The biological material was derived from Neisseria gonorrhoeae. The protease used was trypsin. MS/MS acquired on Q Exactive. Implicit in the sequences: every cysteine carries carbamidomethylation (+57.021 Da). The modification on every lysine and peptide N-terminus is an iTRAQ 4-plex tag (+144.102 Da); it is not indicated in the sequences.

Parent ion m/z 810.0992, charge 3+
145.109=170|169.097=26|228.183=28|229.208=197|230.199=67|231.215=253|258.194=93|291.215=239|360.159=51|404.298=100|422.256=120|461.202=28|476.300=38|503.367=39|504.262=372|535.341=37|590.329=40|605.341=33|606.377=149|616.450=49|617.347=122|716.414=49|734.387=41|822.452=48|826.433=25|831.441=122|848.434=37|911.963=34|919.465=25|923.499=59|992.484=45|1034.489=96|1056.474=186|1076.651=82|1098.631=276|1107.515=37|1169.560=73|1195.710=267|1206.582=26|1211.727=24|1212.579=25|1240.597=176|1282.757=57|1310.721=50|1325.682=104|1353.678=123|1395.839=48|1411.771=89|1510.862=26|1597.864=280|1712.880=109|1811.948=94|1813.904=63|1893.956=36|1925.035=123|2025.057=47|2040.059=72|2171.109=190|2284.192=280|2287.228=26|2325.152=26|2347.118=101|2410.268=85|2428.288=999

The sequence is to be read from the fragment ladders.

Precursor m/z 810.0992, charge 3+, neutral mass 2427.276 Da.

Reading the y ions from the C-terminus, with water plus a proton (19.018) as the start:
y1 291.215: +272.197 = K(+144.10)
y2 422.256: +131.041 = M
y3 535.341: +113.085 = L/I
y4 606.377: +71.036 = A
y6 822.452: +216.075 = a gap, perhaps D + T, or E + S
y7 923.499: +101.047 = T
y9 1310.721: +387.222 = a gap, perhaps D + K(+144.10)
y10 1411.771: +101.050 = T
y11 1597.864: +186.093 = W
y12 1712.880: +115.016 = D
y13 1811.948: +99.068 = V
y14 1925.035: +113.087 = L/I
y15 2040.059: +115.024 = D
y16 2171.109: +131.050 = M
Gap from the last y ion to MH+: 257.17 = L/I with the terminal +144.10

b ions, from the N-terminus, starting at a proton (1.007):
b1 258.194: +257.187 = L/I with the terminal +144.10
b3 504.262: +246.068 = a gap, perhaps D + M
b4 617.347: +113.085 = L/I
b5 716.414: +99.067 = V
b6 831.441: +115.027 = D
b? 1893.956: +1062.515 = a stretch that the mass alone does not identify
What remains between the final b ion and the whole peptide (MH+, less water)? 516.32 = a stretch that the mass alone does not identify

That gives LMDLVDWT[387.222 Da]T[216.075 Da]ALMK; these steps do not settle the rest. Any L could be I.

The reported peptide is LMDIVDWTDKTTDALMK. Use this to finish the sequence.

387.222 = DK[iTRAQ4plex] (calculated 387.224)
216.075 = TD (calculated 216.075)
Its calculated mass is 2427.275 Da, and the precursor gives 2427.276.

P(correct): 99%
Peaks accounted for: y1 at 291.215, y2 at 422.256, y3 at 535.341, y4 at 606.377, y6 at 822.452, y7 at 923.499, y9 at 1310.721, y10 at 1411.771, y11 at 1597.864, y12 at 1712.880, y13 at 1811.948, y14 at 1925.035, y15 at 2040.059, y16 at 2171.109, b1 at 258.194, b3 at 504.262, b4 at 617.347, b5 at 716.414, b6 at 831.441, b13++ at 911.963, b14 at 1893.956, y12-NH3++ at 848.434, a1 at 230.199, precursor at 2428.288, int. MDI at 360.159, int. TDKT at 590.329, tag ion at 145.109